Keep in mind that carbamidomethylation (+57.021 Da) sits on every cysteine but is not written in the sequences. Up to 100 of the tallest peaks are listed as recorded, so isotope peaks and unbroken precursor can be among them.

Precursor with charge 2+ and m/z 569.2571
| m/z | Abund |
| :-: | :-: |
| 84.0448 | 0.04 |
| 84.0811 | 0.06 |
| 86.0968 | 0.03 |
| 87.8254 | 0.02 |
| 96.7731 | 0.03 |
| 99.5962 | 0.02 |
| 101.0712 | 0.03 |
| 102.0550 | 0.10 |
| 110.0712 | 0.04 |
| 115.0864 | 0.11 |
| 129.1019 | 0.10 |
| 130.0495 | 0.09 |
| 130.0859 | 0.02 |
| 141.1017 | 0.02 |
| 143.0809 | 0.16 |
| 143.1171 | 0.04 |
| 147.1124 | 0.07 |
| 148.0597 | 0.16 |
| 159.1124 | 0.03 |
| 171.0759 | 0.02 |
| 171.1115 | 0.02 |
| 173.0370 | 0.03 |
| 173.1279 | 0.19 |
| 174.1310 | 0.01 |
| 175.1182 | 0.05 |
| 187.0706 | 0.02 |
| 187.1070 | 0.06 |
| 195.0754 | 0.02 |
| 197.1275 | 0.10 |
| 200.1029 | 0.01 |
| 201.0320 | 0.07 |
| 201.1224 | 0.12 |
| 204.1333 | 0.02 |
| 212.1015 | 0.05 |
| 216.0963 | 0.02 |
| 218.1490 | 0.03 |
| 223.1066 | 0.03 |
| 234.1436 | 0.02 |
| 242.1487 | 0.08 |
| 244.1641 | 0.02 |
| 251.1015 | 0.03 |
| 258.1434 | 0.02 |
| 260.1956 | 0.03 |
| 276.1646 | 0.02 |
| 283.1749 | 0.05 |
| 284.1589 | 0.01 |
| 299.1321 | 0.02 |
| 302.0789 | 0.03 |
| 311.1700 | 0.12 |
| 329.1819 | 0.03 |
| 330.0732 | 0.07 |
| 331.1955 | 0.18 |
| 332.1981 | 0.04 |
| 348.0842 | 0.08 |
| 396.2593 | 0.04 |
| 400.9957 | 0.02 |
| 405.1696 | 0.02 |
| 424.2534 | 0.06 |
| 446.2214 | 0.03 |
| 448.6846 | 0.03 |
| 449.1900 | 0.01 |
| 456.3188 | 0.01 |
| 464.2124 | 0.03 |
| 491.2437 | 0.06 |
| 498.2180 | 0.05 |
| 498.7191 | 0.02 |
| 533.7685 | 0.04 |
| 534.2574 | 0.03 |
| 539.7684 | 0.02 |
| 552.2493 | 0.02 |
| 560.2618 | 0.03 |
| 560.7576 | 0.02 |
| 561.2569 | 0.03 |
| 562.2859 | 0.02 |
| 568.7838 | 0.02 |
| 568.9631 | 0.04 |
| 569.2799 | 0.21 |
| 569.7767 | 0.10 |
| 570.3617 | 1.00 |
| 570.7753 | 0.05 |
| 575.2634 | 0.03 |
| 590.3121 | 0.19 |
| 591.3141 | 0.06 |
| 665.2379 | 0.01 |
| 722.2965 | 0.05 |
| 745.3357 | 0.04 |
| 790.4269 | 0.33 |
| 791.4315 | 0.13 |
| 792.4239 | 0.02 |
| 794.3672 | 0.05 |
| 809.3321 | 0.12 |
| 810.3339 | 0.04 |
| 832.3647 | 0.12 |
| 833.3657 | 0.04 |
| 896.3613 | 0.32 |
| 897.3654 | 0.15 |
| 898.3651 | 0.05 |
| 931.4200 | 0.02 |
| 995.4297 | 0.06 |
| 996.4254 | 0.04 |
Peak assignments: 896.3613 y8, 331.1955 y3, 143.0809 b2, 897.3654 y8 isotope, 809.3321 y7, 832.3647 y8-CH4SO, 311.1700 b4-H2O, 115.0864 a2, 129.1019 y1-H2O, 102.0550 E immonium, 242.1487 b3, 147.1124 y1, 995.4297 y9, 84.0811 K-NH3 immonium, 498.2180 y9++, 722.2965 y6, 898.3651 y8 2nd isotope, 810.3339 y7 isotope, 996.4254 y9 isotope, 833.3657 y8-CH4SO isotope, 84.0448 E-H2O immonium, 332.1981 y3 isotope, 745.3357 y7-CH4SO, 575.2634 y5, 448.6846 y8++, 329.1819 b4, 446.2214 y4, 130.0859 y1-NH3, 498.7191 y9++ isotope, 405.1696 y7++, 258.1434 int. AVS, 234.1436 y2, 449.1900 y8++ isotope
Sequences that fit: {"AAVSSM[+15.9949]EDPSK": "99%"}
Mods: oxidation on M6
Calculated monoisotopic mass: 1136.5020 Da
Explained intensity: 35%
Bonds covered: 9 of 10
Measured neutral mass: 1136.500 Da
Peptide ends: one end was not made by the enzyme
Residues whose order the peaks leave open: none

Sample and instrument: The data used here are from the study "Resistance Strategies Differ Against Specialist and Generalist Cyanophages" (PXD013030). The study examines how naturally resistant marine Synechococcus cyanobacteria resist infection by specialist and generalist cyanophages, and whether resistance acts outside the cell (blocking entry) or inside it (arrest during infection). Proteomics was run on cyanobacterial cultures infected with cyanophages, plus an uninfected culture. Experimental condition: organism: Synechococcus; treatment: cyanophage infection. Proteolysis was carried out with trypsin. Fragmentation: HCD; instrument: Q Exactive.